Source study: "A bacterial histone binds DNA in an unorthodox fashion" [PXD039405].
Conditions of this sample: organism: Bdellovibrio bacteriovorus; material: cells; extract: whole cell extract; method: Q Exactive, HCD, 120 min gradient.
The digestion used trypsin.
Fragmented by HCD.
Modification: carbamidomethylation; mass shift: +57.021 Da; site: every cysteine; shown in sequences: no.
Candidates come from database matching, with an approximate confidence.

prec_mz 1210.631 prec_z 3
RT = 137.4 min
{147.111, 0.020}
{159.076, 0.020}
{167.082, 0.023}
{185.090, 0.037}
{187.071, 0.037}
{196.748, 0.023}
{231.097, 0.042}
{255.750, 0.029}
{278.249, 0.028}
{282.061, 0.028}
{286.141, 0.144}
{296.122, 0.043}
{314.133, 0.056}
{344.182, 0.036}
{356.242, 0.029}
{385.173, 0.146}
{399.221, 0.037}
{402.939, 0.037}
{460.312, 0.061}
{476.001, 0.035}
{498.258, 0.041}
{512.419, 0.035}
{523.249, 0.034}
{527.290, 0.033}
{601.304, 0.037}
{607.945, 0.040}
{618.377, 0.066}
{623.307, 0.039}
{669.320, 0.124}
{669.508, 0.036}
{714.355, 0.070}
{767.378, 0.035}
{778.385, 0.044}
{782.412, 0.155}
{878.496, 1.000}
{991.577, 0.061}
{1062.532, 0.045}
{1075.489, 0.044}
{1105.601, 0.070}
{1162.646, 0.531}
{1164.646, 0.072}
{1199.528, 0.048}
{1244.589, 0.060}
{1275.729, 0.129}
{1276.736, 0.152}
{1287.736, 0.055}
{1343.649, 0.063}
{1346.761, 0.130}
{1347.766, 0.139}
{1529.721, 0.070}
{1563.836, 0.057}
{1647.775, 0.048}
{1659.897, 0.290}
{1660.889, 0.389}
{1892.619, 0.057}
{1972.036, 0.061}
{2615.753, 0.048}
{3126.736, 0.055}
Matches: {"GEVLGTNAM(+15.99)GQGIVTELVANPSEAIGNIPYSASLLK": "90%"}
Chemical formula: C158H261N41O54S
Monoisotopic mass: 3628.8658 Da
Matched intensity: 70%
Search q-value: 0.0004
From protein: Uncharacterized protein (B9G79_17555, A0A1Z3NCT6)
Position in protein: 202-237
Matched peaks: y1 = 147.111, a2 = 159.076, int(PS-H2O) = 167.082, int(PS) = 185.090, b2 = 187.071, int(TE) = 231.097, b3 = 286.141, int(PSE-H2O) = 296.122, int(PSE) = 314.133, int(TEL) = 344.182, int(PSEA) = 385.173, b4 = 399.221, y4 = 460.312, int(PSEAI) = 498.258, y6 = 618.377, y8 = 878.496, y9 = 991.577, y11 = 1162.646, b13 = 1244.589, y12 = 1275.729, y12 isotope = 1276.736, b14 = 1343.649, y13 = 1346.761, y13 isotope = 1347.766, y16 = 1659.897, y16 isotope = 1660.889